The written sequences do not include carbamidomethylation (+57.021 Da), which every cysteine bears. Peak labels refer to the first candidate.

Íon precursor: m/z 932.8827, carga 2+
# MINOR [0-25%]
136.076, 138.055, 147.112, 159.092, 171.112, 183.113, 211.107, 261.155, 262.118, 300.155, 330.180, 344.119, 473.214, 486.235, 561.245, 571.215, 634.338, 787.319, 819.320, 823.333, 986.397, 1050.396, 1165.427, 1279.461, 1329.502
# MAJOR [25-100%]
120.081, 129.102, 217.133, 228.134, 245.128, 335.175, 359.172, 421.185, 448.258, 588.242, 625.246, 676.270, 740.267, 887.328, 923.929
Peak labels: 147.112 = y1; 261.155 = y2; 421.185 = y3; 625.246 = y5; 740.267 = y6; 887.328 = y7; 1050.396 = y8; 1165.427 = y9; 1279.461 = y10; 819.320 = y13^2+; 228.134 = b2; 129.102 = y1-18; 561.245 = y5-64; 676.270 = y6-64; 823.333 = y7-64; 986.397 = y8-64; 787.319 = y13-64^2+; 211.107 = b2-17; 344.119 = int NND; 359.172 = int NPF; 473.214 = int NPFN; 588.242 = int PFNND; 120.081 = imm. F; 136.076 = imm. Y
Peptide call: INPFNNDYFN[Deamidated]GM[Oxidation]CNK (prob. 99%)
Modified residues: deamidation on N10 and oxidation on M12 | Chemical formula: C80H113N21O27S2 | Calculated mass: 1863.7556 Da | Mass error: -2.6 ppm | Backbone bonds with an ion: 10 of 14 | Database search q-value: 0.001 | Taxon: Salmo salar | Measured neutral mass: 1863.751 Da

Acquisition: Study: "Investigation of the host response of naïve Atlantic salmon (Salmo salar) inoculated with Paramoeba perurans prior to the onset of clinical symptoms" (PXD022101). Taxonomy: Salmo salar. Sample details: material: blood serum. The protein sample was treated with trypsin for digestion. The instrument in this experiment was Q Exactive; ions were fragmented by HCD.